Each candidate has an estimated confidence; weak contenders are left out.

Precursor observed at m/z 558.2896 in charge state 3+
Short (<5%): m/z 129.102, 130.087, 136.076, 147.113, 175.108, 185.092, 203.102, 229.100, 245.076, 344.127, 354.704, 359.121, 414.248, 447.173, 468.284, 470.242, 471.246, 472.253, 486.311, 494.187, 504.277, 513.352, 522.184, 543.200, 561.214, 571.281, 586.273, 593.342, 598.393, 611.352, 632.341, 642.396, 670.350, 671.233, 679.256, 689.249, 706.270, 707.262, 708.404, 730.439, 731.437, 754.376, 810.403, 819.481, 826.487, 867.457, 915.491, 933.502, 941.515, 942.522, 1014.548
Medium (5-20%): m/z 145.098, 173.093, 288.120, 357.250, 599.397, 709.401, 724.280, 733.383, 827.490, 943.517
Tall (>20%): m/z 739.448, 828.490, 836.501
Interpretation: TTDENYIPPEIRPK (0.99)
Formula: C74H117N19O25
Calculated mass: 1671.8468 Da
Share of listed intensity explained: 47%
Backbone bonds with an ion: 9 of 13
From protein: Uncharacterized protein LOC113508315 (LOC113508315, A0A7E5X338)
Protein positions: 427-440
Order not shown by the fragments: D3-E4, I11-P13
What each peak is:
* 147.113 = y1
* 513.352 = y4
* 642.396 = y5
* 739.448 = y6
* 836.501 = y7
* 203.102 = b2
* 447.173 = b4
* 561.214 = b5
* 724.280 = b6
* 129.102 = y1-H2O
* 130.087 = y1-NH3
* 819.481 = y7-NH3
* 185.092 = b2-H2O
* 706.270 = b6-H2O
* 175.108 = a2
* 245.076 = int. DE
* 359.121 = int. DEN
* 522.184 = int. DENY
* 593.342 = int. PPEIR
* 136.076 = Y immonium

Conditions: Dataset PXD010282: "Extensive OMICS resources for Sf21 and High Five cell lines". The study covers Spodoptera frugiperda and Trichoplusia ni. Sample conditions: strain: High Five; material: cells; extract: tryptic peptides, high pH reversed-phase prefractionated; method: MaxQuant Andromeda peak list, HCD FTMS. Enzyme used for proteolysis: trypsin. The software merged each recognised isotope cluster into one peak at charge 1.